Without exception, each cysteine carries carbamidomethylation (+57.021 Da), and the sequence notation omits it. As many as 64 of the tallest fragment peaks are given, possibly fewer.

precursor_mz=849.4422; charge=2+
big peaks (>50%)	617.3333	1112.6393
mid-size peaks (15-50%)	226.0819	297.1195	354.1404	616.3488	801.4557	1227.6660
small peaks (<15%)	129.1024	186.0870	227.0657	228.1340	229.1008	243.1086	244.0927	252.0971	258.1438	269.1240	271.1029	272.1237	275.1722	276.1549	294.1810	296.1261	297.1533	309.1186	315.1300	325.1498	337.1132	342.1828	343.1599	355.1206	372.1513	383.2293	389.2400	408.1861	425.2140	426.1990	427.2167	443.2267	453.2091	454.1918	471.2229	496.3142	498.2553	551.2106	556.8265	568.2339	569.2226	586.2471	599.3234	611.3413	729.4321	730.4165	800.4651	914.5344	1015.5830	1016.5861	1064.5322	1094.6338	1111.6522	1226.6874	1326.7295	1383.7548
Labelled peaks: 276.1549 -> y2; 389.2400 -> y3; 617.3333 -> y5; 730.4165 -> y6; 801.4557 -> y7; 914.5344 -> y8; 1015.5830 -> y9; 1112.6393 -> y10; 556.8265 -> y10^2+; 1227.6660 -> y11; 1326.7295 -> y12; 1383.7548 -> y13; 244.0927 -> b2; 315.1300 -> b3; 372.1513 -> b4; 471.2229 -> b5; 586.2471 -> b6; 129.1024 -> y1-18; 258.1438 -> y2-18; 1094.6338 -> y10-18; 226.0819 -> b2-18; 227.0657 -> b2-17; 297.1195 -> b3-18; 354.1404 -> b4-18; 453.2091 -> b5-18; 454.1918 -> b5-17; 568.2339 -> b6-18; 569.2226 -> b6-17; 1064.5322 -> b11-17; 443.2267 -> a5; 186.0870 -> internal-NA; 228.1340 -> internal-AGV; 229.1008 -> internal-PM; 243.1086 -> internal-NAG; 272.1237 -> internal-GVD; 342.1828 -> internal-IPM; 343.1599 -> internal-AGVD; 383.2293 -> internal-PTLA; 427.2167 -> internal-DPTL; 496.3142 -> internal-PTLAI; 1016.5861 -> y9 M+1
Likeliest peptide: ENAGVDPTLAIPMIQ(+0.98)K
Assignment confidence: confident, 99%
PTMs: deamidation on Q15 | Elemental formula: C74H124N18O25S | Calculated mass: 1696.8706 Da | Error: -0.4 ppm | Intensity explained: 77% | Backbone bonds with an ion: 12 of 15 | Protein: G-patch domain and KOW motifs-containing protein (GPKOW, Q92917) | Protein positions: 120-135 | Measured neutral mass: 1696.870 Da

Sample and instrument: The analysed material came from Homo sapiens. enzyme=trypsin. Fragmentation: HCD.